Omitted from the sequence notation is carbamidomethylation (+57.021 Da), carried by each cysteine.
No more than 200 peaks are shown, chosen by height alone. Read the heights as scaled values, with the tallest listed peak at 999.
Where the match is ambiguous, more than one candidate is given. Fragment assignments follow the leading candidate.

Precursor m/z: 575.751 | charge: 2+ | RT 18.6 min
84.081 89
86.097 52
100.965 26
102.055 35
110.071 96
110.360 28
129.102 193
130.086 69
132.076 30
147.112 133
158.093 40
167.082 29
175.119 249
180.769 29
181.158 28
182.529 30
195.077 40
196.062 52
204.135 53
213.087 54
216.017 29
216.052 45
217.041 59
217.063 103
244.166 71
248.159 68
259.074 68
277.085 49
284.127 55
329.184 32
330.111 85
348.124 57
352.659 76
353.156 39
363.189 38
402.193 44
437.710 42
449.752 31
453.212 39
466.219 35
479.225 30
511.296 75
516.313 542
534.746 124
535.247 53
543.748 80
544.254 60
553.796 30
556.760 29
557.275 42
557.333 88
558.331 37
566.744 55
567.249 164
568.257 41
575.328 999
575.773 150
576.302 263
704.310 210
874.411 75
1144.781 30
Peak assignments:
m/z 102.055: a1
m/z 110.071: immonium H
m/z 158.093: y1-NH3
m/z 175.119: y1
m/z 213.087: b2-CH4SO
m/z 259.074: b2-H2O
m/z 277.085: b2
m/z 284.127: y4++
m/z 330.111: b3-H2O
m/z 348.124: b3
m/z 352.659: y5++
m/z 402.193: y6++
m/z 437.710: y7++
m/z 453.212: y3
m/z 543.748: prec-CH4SO++
m/z 544.254: prec-CH4SO++ 13C
m/z 566.744: prec-H2O++
m/z 567.249: y4
m/z 568.257: y4 13C
m/z 704.310: y5
m/z 874.411: y7
Putative peptide: EM[Oxidation]AVHNYDR
Est. probability: 0.99
Also possible: none
Mods: oxidation on M2
Formula: C47H71N15O17S
Bond coverage: 6 of 8
Protein: Microsomal triglyceride transfer protein large subunit (Mttp, O08601)
Location: 598-606
Measured neutral mass: 1149.487 Da
Order taken from the database: E1-M2, Y7-D8

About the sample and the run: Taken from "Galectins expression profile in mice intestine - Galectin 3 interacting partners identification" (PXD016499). The sample was prepared from Mus musculus. Conditions of this sample: strain: C57BL/6; material: jejunum enterocytes. Proteins were subjected to digestion with trypsin. Fragmentation mode: HCD.